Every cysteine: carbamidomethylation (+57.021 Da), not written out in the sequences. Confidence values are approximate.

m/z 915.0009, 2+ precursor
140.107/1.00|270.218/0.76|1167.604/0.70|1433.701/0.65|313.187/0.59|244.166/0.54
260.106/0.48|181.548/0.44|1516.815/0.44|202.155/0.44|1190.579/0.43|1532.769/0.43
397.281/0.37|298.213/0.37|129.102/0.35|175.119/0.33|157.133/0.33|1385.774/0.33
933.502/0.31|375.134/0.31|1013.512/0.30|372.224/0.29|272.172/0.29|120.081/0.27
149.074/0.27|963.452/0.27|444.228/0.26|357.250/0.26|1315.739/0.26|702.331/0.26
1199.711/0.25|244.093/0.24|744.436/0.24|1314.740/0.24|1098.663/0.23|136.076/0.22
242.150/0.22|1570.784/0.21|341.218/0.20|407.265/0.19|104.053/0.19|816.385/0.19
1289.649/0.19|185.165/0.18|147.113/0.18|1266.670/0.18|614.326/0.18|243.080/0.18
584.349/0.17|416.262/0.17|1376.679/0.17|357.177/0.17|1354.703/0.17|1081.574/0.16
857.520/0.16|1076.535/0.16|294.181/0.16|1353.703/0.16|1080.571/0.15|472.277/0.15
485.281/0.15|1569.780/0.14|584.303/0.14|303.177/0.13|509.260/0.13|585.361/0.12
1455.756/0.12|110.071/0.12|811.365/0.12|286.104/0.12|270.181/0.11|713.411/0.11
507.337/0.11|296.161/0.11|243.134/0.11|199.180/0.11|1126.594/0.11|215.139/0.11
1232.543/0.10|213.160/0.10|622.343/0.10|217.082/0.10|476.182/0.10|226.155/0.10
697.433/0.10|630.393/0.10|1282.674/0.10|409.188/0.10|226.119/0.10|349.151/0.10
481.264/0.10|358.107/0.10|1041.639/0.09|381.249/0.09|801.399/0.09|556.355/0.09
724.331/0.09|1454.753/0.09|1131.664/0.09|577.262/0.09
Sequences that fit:
#1 K[Propionyl]QMADTGK[Propionyl]LNTLLQR - 90%
Modified residues: propionylation on K1 and propionylation on K8; Formula: C78H137N23O25S; Theoretical neutral mass: 1827.9877 Da; Precursor error: -0.2 ppm; Intensity explained: 20%; Source protein: Heterogeneous nuclear ribonucleoprotein U (HNRNPU, Q00839); Residues: 544-558; Protein's organism: Homo sapiens; Observed mass: 1827.987 Da
Marked peaks: [(104.05, "imm. M"), (157.13, "a1"), (175.12, "y1"), (296.16, "b2-NH3"), (303.18, "y2"), (313.19, "b2"), (416.26, "y3"), (444.23, "b3"), (630.39, "y5"), (744.44, "y6"), (857.52, "y7"), (1041.64, "y8"), (1098.66, "y9"), (1199.71, "y10"), (1314.74, "y11"), (1315.74, "y11 iso1"), (1385.77, "y12"), (1516.82, "y13")]

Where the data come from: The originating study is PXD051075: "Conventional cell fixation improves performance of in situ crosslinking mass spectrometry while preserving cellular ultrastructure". Organisms in this study: Escherichia coli and Homo sapiens. Sample details: strain: A549; material: cells; treatment: no fixation; dose: 1 mM labeling reagent; time: 30 min labeling; medium: Ham's F-12K with 10% FBS. Peptides were produced with trypsin as the protease. Spectra were recorded on Orbitrap Eclipse using HCD fragmentation.